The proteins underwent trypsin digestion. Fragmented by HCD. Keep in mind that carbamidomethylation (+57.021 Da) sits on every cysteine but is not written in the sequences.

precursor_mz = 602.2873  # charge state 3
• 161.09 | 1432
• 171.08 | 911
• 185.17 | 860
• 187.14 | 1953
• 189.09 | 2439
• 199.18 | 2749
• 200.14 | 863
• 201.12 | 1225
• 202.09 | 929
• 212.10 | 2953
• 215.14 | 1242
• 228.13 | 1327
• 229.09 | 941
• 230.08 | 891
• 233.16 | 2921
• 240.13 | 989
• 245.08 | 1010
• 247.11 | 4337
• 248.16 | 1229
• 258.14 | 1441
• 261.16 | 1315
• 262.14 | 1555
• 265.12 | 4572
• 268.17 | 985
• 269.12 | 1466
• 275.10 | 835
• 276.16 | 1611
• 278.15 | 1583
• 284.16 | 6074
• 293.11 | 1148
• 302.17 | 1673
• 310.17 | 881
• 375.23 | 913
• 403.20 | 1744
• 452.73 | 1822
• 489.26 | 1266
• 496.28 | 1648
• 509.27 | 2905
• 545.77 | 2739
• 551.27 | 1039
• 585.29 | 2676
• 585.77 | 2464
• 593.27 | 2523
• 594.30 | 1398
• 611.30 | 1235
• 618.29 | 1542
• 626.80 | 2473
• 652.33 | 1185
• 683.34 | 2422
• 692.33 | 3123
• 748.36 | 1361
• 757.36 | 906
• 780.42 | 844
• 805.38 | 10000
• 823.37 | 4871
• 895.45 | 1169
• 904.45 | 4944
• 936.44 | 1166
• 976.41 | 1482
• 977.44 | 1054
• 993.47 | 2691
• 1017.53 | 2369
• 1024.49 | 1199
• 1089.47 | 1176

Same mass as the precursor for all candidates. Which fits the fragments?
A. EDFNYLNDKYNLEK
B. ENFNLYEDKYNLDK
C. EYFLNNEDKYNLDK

EYFLNNEDKYNLDK, labeled C.

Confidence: secure
Matched peaks: 262.14 [y2], 265.12 [a2], 275.10 [b2-H2O], 293.11 [b2], 375.23 [y3], 489.26 [y4], 618.29 [y10-NH3²⁺], 626.80 [y10²⁺], 652.33 [y5], 683.34 [y11²⁺], 748.36 [y12-NH3²⁺], 780.42 [y6], 895.45 [y7], 1024.49 [y8]